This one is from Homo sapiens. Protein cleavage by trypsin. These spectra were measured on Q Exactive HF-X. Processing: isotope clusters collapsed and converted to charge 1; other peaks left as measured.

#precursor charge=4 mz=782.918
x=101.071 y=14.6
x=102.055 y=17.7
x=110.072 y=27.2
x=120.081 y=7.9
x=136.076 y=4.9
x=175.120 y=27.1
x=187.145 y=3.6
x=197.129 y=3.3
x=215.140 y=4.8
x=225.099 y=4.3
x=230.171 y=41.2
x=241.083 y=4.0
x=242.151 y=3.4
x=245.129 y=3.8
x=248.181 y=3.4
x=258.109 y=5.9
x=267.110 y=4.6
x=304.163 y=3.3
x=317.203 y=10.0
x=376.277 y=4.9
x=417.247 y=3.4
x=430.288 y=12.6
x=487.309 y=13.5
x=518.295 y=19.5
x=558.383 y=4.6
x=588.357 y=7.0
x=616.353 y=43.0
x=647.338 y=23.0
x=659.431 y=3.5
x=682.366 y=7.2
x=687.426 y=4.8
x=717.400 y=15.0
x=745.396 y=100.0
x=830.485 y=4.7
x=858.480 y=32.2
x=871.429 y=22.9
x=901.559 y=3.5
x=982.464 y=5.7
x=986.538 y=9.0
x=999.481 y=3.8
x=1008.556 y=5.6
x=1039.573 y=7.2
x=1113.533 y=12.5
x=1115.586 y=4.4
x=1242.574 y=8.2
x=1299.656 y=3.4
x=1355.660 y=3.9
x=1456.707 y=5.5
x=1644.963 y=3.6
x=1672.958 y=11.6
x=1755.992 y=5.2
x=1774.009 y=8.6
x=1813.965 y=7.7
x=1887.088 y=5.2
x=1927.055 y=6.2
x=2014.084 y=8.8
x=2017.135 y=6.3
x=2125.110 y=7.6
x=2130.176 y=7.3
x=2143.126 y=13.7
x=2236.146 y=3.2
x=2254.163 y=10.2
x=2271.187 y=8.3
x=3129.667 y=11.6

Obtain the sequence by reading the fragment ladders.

The precursor ion at m/z 782.918 carries charge 4+, so its neutral mass is 3127.643 Da.

y series (read from the C-terminus; start 19.018, water plus a proton):
y1 175.120: +156.102 = R
y2 304.163: +129.043 = E
y3 417.247: +113.084 = L/I
y4 518.295: +101.048 = T
y5 647.338: +129.043 = E
y7 871.429: +224.091 = a gap that may be H + S (this step gives no order)
y8 999.481: +128.052 = Q
y9 1113.533: +114.052 = N
y10 1242.574: +129.041 = E
y11 1355.660: +113.086 = L/I
y12 1456.707: +101.047 = T
y13 1813.965: +357.258 = K(+229.16)
y14 1927.055: +113.090 = L/I
y15 2014.084: +87.029 = S
y16 2143.126: +129.042 = E
y17 2271.187: +128.061 = Q
From the last y ion up to MH+: 857.46 = a stretch that the mass alone does not identify

For the b series, read from the N-terminus and start from a proton (1.007):
b1 317.203: +316.196 = S with the terminal +229.16
b2 430.288: +113.085 = L/I
b3 487.309: +57.021 = G
b4 616.353: +129.044 = E
b5 745.396: +129.043 = E
b6 858.480: +113.084 = L/I
b7 986.538: +128.058 = Q
b8 1115.586: +129.048 = E
b? 1672.958: +557.372 = a stretch that the mass alone does not identify
b? 1774.009: +101.051 = T
b? 1887.088: +113.079 = L/I
b? 2130.176: +243.088 = a gap that may be D + Q, or E + N, or G + W (this step gives no order)

That gives [+229.1629]-SLGEELQESLK[+229.1629]TLENQ<gap 224.091>ETLER; these steps do not settle the rest. Mass does not tell L from I, so L stands for either.

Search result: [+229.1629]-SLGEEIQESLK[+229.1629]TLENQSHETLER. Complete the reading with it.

- SH: calculated 224.091, observed 224.091
Its calculated mass is 3127.640 Da, and the precursor gives 3127.643.

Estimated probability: 0.99
Peak labels: 101.071 immonium Q | 102.055 immonium E | 110.072 immonium H | 175.120 y1+ | 187.145 internal TL-CO | 197.129 internal TL-H2O | 215.140 internal TL | 225.099 internal SH | 230.171 intact tag | 242.151 internal IQ | 258.109 internal QE | 267.110 internal HE | 304.163 y2+ | 317.203 b1+ | 417.247 y3+ | 430.288 b2+ | 487.309 b3+ | 518.295 y4+ | 558.383 internal SLK[+229.1629] | 588.357 a4+ | 616.353 b4+ | 647.338 y5+ | 659.431 internal SLK[+229.1629]T | 687.426 internal ESLK[+229.1629] | 717.400 a5+ | 745.396 b5+ | 830.485 a6+ | 858.480 b6+ | 871.429 y7+ | 982.464 y8-NH3+ | 986.538 b7+ | 999.481 y8+ | 1113.533 y9+ | 1115.586 b8+ | 1242.574 y10+ | 1355.660 y11+ | 1456.707 y12+ | 1644.963 a11+ | 1672.958 b11+ | 1755.992 b12-H2O+ | 1774.009 b12+ | 1813.965 y13+ | 1887.088 b13+ | 1927.055 y14+ | 2014.084 y15+ | 2125.110 y16-H2O+ | 2130.176 b15+ | 2143.126 y16+ | 2254.163 y17-NH3+ | 2271.187 y17+